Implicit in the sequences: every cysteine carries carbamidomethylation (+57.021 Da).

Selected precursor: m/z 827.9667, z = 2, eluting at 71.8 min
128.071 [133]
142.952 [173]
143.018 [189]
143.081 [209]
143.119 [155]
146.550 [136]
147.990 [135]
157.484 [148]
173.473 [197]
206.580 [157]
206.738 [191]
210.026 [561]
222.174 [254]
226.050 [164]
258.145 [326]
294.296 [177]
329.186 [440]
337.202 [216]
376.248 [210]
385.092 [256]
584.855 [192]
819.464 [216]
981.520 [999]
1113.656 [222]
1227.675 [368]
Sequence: TGVAVNK(+4)PAEFTVDAK(+4)
Probability correct: 90%
Modified residues: a SILAC label on K7 and a SILAC label on K16
Chemical formula: C73H111[2H]8N19O24
Calculated monoisotopic mass: 1653.9177 Da
Error: +0.7 ppm
Intensity explained: 47%
Source protein: Filamin-A (FLNA, P21333)
Residues: 685-700
Order taken from the database: T1-V3, P8-V13, A15-K16
Assignments: 222.174 (y2+) | 258.145 (b3+) | 329.186 (b4+) | 337.202 (y3+) | 819.464 (precursor-NH3++) | 981.520 (y9+) | 1113.656 (y10+) | 1227.675 (y11+)

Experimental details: Material from Homo sapiens was analysed. The sample: strain: HEK293T; material: cells; extract: FLAG pull-down of PP7-tagged RNA. The peptides come from proteins digested with trypsin. The instrument was Orbitrap Fusion, and the fragmentation method was HCD.